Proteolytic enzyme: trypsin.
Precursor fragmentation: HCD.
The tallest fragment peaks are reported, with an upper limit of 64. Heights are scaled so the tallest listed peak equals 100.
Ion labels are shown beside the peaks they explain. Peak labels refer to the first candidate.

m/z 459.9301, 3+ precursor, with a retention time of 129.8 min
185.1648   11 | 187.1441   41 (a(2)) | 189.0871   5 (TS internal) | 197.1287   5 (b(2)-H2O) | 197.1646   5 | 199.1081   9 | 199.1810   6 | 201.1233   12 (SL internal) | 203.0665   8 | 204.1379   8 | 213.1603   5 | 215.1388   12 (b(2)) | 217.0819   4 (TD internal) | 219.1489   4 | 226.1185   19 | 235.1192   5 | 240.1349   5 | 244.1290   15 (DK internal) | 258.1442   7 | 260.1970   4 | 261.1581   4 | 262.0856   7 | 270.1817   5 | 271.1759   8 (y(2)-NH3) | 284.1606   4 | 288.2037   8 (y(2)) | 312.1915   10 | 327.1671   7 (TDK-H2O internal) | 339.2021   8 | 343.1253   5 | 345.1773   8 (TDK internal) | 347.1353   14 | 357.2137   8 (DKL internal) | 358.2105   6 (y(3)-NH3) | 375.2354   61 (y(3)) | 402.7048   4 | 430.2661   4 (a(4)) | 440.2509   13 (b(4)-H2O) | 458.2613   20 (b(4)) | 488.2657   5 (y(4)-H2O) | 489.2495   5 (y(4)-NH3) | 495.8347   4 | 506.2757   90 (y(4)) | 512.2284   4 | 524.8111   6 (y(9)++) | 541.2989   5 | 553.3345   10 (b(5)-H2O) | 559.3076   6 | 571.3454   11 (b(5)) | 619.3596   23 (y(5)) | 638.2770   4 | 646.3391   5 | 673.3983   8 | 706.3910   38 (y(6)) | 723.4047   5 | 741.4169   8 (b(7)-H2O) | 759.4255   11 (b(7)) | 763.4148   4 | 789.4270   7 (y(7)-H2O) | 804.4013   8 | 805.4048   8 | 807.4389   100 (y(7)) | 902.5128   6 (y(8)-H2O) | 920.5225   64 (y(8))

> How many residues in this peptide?
The peptide has 12 residues.

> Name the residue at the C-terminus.
Arginine, i.e. R.

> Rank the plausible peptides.
ITDKLTSLMSLR
Match confidence: 0.99
Lower-ranked matches: none found

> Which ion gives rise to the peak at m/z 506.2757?
The ion y(4) accounts for m/z 506.2757: the last 4 residues (MSLR), charge 1+.

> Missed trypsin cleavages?
The number of missed sites is 1: after K4.

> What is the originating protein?
Ferric siderophore receptor, putative, TonB receptor family (CT1953, Q8KB41), residues 551 to 562.